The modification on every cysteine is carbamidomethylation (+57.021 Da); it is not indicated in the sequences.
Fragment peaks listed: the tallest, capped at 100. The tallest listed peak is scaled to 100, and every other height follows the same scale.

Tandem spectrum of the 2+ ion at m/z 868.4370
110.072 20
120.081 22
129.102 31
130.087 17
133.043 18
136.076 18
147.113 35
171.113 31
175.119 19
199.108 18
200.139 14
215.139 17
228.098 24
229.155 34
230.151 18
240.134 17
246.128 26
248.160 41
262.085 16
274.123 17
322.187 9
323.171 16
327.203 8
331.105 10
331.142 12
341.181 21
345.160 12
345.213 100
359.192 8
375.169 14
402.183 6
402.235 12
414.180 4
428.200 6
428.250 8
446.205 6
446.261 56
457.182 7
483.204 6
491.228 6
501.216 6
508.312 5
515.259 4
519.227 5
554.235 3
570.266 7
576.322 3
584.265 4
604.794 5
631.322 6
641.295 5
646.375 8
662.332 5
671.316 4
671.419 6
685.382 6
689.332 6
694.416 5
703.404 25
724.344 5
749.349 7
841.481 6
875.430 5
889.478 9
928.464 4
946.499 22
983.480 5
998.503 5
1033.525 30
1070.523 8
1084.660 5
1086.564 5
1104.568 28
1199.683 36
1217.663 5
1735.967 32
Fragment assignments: y1 = 147.113; y2 = 248.160; y3 = 345.213; y4 = 446.261; y6 = 646.375; y7 = 703.404; y8 = 889.478; y9 = 946.499; y10 = 1033.525; y11 = 1104.568; b2 = 171.113; b4 = 359.192; b5 = 519.227; y1-H2O = 129.102; y1-NH3 = 130.087; y3-H2O = 327.203; y4-H2O = 428.250; y7-H2O = 685.382; y11-H2O = 1086.564; b3-H2O = 240.134; b4-H2O = 341.181; b5-H2O = 501.216; a3 = 230.151; a5 = 491.228; internal TP = 199.108; internal IT = 215.139; internal CL-CO = 246.128; internal TC = 262.085; internal CL = 274.123; internal SGW = 331.142; internal CLA = 345.160; internal TCL = 375.169; internal TCLA = 446.205; C(cam) immonium = 133.043
Peptide call: LGSTCLASGWGSITPTK
Probability correct: 99%
PTMs: only the fixed ones
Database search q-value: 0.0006
Measured neutral mass: 1734.859 Da

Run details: Taxonomy: Mus musculus. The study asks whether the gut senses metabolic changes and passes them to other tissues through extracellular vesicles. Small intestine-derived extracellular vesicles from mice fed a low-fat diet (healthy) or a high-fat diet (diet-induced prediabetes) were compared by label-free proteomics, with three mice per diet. The sample: material: small intestine-derived extracellular vesicles; treatment: high-fat diet; extract: ultracentrifugation and sucrose cushion EV pellet. Protease: trypsin. Spectrometer: Q Exactive HF.